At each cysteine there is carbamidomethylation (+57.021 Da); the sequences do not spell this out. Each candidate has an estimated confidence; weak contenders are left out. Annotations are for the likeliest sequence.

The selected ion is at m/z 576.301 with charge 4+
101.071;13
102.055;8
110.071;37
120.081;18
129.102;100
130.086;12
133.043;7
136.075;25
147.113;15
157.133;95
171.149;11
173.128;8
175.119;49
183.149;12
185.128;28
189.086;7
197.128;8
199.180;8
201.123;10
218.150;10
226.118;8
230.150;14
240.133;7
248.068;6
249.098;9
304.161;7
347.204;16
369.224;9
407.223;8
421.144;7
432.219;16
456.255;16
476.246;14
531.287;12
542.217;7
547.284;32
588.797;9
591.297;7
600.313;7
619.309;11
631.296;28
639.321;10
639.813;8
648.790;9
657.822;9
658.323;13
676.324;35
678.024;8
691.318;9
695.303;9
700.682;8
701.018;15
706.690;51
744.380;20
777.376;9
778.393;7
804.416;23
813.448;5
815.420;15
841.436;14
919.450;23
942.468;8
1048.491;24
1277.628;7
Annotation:
- 175.119: y1 +R
- 347.204: y3 +TA
- 476.246: y4 +E
- 547.284: y5 +A
- 676.324: y6 +E
- 804.416: y7 +K
- 919.450: y8 +D
- 1048.491: y9 +E
- 588.797: y10^2 +K
- 1277.628: y11 +T
- 639.321: y11^2
- 744.380: y13^2 +PL
- 706.690: y18^3
- 185.128: b2 +AL
- 815.420: b7
- 658.323: y6-H2O
- 157.133: a2
- 173.128: internal-LS-CO
- 201.123: internal-LS
- 230.150: internal-TK
- 248.068: internal-SC
- 102.055: E immonium
- 133.043: C(cam) immonium
ID: ALSCLRNPLTKEDKEAETAR, 99%
Modified residues: only the fixed ones
Chemical formula: C95H164N30O34S
Calculated monoisotopic mass: 2301.1747 Da
Intensity explained: 48%

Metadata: The sample material stems from Homo sapiens. Protein cleavage by trypsin. Method used for fragmentation: HCD.